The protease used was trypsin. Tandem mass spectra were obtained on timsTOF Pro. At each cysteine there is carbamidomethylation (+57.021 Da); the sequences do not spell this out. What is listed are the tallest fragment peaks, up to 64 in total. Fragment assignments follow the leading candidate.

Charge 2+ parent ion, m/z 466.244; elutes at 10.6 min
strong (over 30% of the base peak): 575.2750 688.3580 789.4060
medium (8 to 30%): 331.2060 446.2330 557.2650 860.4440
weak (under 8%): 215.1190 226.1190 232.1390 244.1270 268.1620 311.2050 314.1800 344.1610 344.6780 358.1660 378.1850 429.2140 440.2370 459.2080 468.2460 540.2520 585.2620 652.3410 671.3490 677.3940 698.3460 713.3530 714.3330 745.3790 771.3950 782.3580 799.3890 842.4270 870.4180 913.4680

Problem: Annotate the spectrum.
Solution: {"232.1390": "y2 +GR", "331.2060": "y3 +V", "446.2330": "y4 +D", "575.2750": "y5 +E", "688.3580": "y6 +L", "789.4060": "y7 +T", "860.4440": "y8 +A", "244.1270": "b3 +AAT", "314.1800": "y3-NH3", "557.2650": "y5-H2O", "771.3950": "y7-H2O", "842.4270": "y8-H2O", "226.1190": "b3-H2O", "468.2460": "b5-H2O", "459.2080": "int. TLED"}

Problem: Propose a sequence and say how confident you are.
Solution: AATLEDVGR
Est. probability: 99%

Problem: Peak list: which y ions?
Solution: y2, y3, y4, y5, y6, y7 and y8.